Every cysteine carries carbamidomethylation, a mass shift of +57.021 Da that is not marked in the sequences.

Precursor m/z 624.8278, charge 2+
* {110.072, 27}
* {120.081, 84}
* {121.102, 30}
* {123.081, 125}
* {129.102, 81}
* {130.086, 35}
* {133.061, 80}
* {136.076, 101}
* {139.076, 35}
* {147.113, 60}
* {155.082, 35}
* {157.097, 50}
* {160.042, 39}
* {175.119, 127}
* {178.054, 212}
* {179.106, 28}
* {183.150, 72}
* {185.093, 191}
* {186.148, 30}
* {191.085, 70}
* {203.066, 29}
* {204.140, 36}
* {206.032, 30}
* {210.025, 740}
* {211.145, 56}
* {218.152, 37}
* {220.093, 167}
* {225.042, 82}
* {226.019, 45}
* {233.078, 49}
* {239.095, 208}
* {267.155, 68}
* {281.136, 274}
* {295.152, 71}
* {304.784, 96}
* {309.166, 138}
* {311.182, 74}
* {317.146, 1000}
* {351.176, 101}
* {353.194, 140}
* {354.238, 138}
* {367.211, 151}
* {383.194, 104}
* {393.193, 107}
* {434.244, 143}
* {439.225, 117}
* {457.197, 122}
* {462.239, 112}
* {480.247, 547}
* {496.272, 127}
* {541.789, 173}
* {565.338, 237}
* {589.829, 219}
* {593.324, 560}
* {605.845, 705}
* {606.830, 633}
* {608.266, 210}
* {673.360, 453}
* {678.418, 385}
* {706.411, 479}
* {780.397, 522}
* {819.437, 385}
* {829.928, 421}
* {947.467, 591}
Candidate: LPPGLDLPEPSN (95%)
Calculated mass: 1247.6398 Da
Error: +1.0 ppm
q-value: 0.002
Species: Chlamydomonas reinhardtii
Precursor neutral mass: 1247.641 Da
Residues the ladder does not order: L1-P2, P3-D6, P8-E9
What each peak is:
* {110.072, 27} unknown
* {120.081, 84} unknown
* {121.102, 30} unknown
* {123.081, 125} unknown
* {129.102, 81} unknown
* {130.086, 35} unknown
* {133.061, 80} y(1)
* {136.076, 101} unknown
* {139.076, 35} unknown
* {147.113, 60} unknown
* {155.082, 35} unknown
* {157.097, 50} unknown
* {160.042, 39} unknown
* {175.119, 127} unknown
* {178.054, 212} unknown
* {179.106, 28} unknown
* {183.150, 72} a(2)
* {185.093, 191} unknown
* {186.148, 30} unknown
* {191.085, 70} unknown
* {203.066, 29} y(2)-17
* {204.140, 36} unknown
* {206.032, 30} unknown
* {210.025, 740} unknown
* {211.145, 56} b(2)
* {218.152, 37} unknown
* {220.093, 167} y(2)
* {225.042, 82} unknown
* {226.019, 45} unknown
* {233.078, 49} unknown
* {239.095, 208} unknown
* {267.155, 68} unknown
* {281.136, 274} unknown
* {295.152, 71} unknown
* {304.784, 96} unknown
* {309.166, 138} unknown
* {311.182, 74} unknown
* {317.146, 1000} y(3)
* {351.176, 101} unknown
* {353.194, 140} unknown
* {354.238, 138} unknown
* {367.211, 151} unknown
* {383.194, 104} unknown
* {393.193, 107} unknown
* {434.244, 143} unknown
* {439.225, 117} unknown
* {457.197, 122} unknown
* {462.239, 112} unknown
* {480.247, 547} unknown
* {496.272, 127} unknown
* {541.789, 173} unknown
* {565.338, 237} a(6)
* {589.829, 219} unknown
* {593.324, 560} b(6)
* {605.845, 705} unknown
* {606.830, 633} unknown
* {608.266, 210} unknown
* {673.360, 453} unknown
* {678.418, 385} a(7)
* {706.411, 479} b(7)
* {780.397, 522} unknown
* {819.437, 385} unknown
* {829.928, 421} unknown
* {947.467, 591} unknown

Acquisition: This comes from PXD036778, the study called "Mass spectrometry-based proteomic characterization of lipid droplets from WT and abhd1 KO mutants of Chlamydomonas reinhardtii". The origin of the sample is Chlamydomonas reinhardtii. Conditions of this sample: material: isolated lipid droplets; treatment: nitrogen starvation; genotype: abhd1-1 knockout. Digest: trypsin. Instrument | Q Exactive HF.